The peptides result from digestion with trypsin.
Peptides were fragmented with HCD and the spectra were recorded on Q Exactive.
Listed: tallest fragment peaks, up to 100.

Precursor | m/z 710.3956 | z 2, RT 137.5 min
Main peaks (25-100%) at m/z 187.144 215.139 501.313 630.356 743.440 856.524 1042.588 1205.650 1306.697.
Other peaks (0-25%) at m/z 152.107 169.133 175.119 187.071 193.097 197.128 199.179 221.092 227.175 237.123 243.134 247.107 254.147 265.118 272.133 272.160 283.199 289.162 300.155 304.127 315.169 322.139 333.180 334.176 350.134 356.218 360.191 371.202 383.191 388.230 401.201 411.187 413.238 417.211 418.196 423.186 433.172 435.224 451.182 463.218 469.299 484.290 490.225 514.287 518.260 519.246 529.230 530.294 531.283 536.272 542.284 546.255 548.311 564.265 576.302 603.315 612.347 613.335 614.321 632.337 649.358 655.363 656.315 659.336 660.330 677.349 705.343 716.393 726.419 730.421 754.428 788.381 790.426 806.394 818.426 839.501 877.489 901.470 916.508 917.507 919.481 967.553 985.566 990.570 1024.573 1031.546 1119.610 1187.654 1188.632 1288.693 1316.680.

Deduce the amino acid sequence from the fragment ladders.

The uncharged mass of the precursor at m/z 710.3956 (2+) is 1418.777 Da.

Reading from the C-terminal end, the y series starts at water plus a proton (19.018):
y1 175.119: +156.101 = R
y2 289.162: +114.043 = N
y3 388.230: +99.068 = V
y4 501.313: +113.083 = L/I
y5 630.356: +129.043 = E
y6 743.440: +113.084 = L/I
y7 856.524: +113.084 = L/I
y8 985.566: +129.042 = E
y9 1042.588: +57.022 = G
y10 1205.650: +163.062 = Y
y11 1306.697: +101.047 = T
Remaining mass between the last y ion and MH+: 113.09 = L/I

b ladder (N-terminus first), start = proton (1.007):
b2 215.139: +214.132 = a gap (could be L/I + T, in either order)
b4 435.224: +220.085 = a gap (could be G + Y, in either order)
b5 564.265: +129.041 = E
b6 677.349: +113.084 = L/I
b7 790.426: +113.077 = L/I
b8 919.481: +129.055 = E

Result: ITYGELLELVNR, 1418.777 Da (calculated). The mass differences alone cannot distinguish L from I.

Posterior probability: 99%
Annotated peaks:
ion	m/z
y(1)	175.119
a(2)	187.144
int. YG-CO	193.097
b(2)-H2O	197.128
int. LL-CO	199.179
b(2)	215.139
int. YG	221.092
int. LL	227.175
int. TY-CO	237.123
int. EL	243.134
int. TY-H2O	247.107
int. TY	265.118
y(2)-NH3	272.133
y(2)	289.162
int. TYG-H2O	304.127
int. TYG	322.139
int. YGE	350.134
int. ELL	356.218
b(3)-H2O	360.191
y(3)-NH3	371.202
y(3)	388.230
int. GELL	413.238
b(4)-H2O	417.211
b(4)	435.224
int. TYGE	451.182
int. YGEL	463.218
int. LLEL	469.299
y(4)-NH3	484.290
y(4)	501.313
a(5)	536.272
b(5)-H2O	546.255
b(5)	564.265
y(5)-H2O	612.347
y(5)-NH3	613.335
y(5)	630.356
a(6)	649.358
b(6)-H2O	659.336
b(6)	677.349
y(6)-NH3	726.419
y(6)	743.440
b(7)	790.426
y(7)-NH3	839.501
y(7)	856.524
b(8)-H2O	901.470
b(8)	919.481
y(8)-H2O	967.553
y(8)	985.566
y(9)-H2O	1024.573
y(9)	1042.588
y(10)-NH3	1188.632
y(10)	1205.650
y(11)-H2O	1288.693
y(11)	1306.697
Apparently also in the isolation window: EGIELFAGLGSAVR [z=2] - b(2) 187.071, b(3) 300.155, b(5) 542.284, y(8) 730.421, y(9) 877.489, y(10) 990.570, y(11) 1119.610